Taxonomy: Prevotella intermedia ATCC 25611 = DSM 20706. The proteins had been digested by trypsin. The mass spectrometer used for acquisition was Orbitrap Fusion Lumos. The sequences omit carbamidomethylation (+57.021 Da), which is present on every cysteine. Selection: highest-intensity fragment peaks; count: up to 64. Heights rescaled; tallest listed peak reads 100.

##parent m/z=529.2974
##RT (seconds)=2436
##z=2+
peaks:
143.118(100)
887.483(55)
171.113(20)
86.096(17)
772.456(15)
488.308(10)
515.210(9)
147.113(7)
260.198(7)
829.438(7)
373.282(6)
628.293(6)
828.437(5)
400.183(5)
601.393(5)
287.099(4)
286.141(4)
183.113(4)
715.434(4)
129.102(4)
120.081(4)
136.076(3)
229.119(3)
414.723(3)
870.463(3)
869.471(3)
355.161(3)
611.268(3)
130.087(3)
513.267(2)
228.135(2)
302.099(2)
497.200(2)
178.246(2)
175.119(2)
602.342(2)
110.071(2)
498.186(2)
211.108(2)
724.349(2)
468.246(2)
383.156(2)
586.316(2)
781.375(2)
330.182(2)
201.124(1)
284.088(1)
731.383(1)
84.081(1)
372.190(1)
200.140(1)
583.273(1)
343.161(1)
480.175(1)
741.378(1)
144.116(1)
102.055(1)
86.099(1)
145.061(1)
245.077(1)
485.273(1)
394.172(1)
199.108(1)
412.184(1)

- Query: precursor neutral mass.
  It comes to 1056.580 Da, via (m/z − 1.00728) × 2.

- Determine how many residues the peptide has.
  The peptide has 10 residues.

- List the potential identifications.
  * GIDGNIDILK, 99%

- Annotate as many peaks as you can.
  84.08 -> imm(K-NH3), 86.10 -> imm(L/I), 129.10 -> y1-H2O, 130.09 -> y1-NH3, 143.12 -> a2, 147.11 -> y1, 171.11 -> b2, 200.14 -> int. NI-CO, 201.12 -> int. ID-CO, 228.14 -> int. NI, 229.12 -> int. ID, 260.20 -> y2, 286.14 -> b3, 287.10 -> int. DGN, 343.16 -> b4, 373.28 -> y3, 400.18 -> int. IDGN, 488.31 -> y4, 601.39 -> y5, 715.43 -> y6, 772.46 -> y7, 781.38 -> b8-NH3, 869.47 -> y8-H2O, 870.46 -> y8-NH3, 887.48 -> y8